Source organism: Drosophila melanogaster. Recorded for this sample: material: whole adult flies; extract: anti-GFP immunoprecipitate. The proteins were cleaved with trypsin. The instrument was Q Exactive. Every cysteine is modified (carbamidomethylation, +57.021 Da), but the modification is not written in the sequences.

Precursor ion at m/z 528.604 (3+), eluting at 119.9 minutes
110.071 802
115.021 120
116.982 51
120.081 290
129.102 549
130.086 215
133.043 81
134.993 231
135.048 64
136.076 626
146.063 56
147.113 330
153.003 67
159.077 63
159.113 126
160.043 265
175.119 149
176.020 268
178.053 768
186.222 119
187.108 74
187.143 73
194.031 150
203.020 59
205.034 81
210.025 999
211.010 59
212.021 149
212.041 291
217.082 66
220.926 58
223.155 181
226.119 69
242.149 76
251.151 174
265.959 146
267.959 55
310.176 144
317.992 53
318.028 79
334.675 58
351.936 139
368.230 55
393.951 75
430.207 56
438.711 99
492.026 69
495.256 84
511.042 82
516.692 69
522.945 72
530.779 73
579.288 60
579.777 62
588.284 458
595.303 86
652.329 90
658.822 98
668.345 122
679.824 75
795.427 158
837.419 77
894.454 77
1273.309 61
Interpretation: HIQLCHSLADVYK 0.99
Mods: only the fixed ones; Elemental formula: C70H110N20O20S; Cleavages seen: 9 of 12; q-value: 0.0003; From protein: Probable cleavage and polyadenylation specificity factor subunit 2 (Cpsf100, Q9V3D6); Location: 307-319; Protein's organism: Drosophila melanogaster; Stretches of unproven order: H1-I2, Q3-C5
Fragment assignments: 147.113 (y1), 310.176 (y2), 595.303 (y5), 795.427 (y7), 251.151 (b2), 652.329 (b5), 438.711 (b7²⁺), 495.256 (b8²⁺), 530.779 (b9²⁺), 588.284 (b10²⁺), 129.102 (y1-H2O), 130.086 (y1-NH3), 658.822 (y11-NH3²⁺), 579.288 (b10-H2O²⁺), 579.777 (b10-NH3²⁺), 223.155 (a2), 110.071 (imm(H)), 133.043 (imm(C(cam))), 136.076 (imm(Y))